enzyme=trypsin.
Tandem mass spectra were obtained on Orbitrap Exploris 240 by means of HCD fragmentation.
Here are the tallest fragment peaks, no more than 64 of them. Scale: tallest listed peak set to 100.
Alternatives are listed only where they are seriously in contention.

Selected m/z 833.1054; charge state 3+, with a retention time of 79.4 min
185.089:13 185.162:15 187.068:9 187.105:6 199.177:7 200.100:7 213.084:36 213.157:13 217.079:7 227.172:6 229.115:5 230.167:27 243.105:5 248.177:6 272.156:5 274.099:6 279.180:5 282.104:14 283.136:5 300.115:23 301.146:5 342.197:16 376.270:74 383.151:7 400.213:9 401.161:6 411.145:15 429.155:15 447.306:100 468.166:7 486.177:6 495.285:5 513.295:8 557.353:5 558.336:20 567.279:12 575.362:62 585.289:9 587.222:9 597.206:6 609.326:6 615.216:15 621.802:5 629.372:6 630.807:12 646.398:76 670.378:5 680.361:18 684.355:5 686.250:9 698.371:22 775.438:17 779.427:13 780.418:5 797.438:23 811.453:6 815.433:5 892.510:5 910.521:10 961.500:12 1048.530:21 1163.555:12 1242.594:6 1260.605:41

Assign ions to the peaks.
  447.306 y2
  646.398 y4
  376.270 y1
  575.362 y3
  1260.605 y10
  213.084 internal PD
  230.167 intact tag
  300.115 internal PDS
  797.438 b9
  698.371 b8
  1048.530 y8
  558.336 y3-NH3
  680.361 b8-H2O
  775.438 y5
  342.197 internal LLD
  429.155 internal PDSE
  185.162 a2
  615.216 internal PDSEGE
  282.104 internal PDS-H2O
  779.427 b9-H2O
  185.089 internal PD-CO
  213.157 b2
  961.500 y7
  630.807 y10^2+
  1163.555 y9
  910.521 b10
  187.068 internal EG
  217.079 internal SE
  200.100 internal AQ
  199.177 internal LL-CO
  609.326 b7-H2O
  227.172 internal LL
  629.372 y4-NH3
  274.099 internal SEG
  1242.594 y10-H2O
  486.177 internal PDSEG
  892.510 b10-H2O
  780.418 b9-NH3
  229.115 internal LD
  815.433 y6-NH3
  272.156 internal TAV
  301.146 internal GATA
  670.378 a8
  557.353 y3-H2O
  243.105 internal GQG
  621.802 y10-H2O^2+

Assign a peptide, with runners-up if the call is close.
LVGQGATAVLLDVPDSEGEAQAK(tmt) [99%]

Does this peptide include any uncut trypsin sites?
Missed cleavages: none.

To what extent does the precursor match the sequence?
A theoretical m/z of 833.1164 puts the error at -13.2 ppm.

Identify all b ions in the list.
b2, b8, b9 and b10.

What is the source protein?
3-hydroxyacyl-CoA dehydrogenase type-2 (Hsd17b10, A2AFQ2), residues 30 to 52.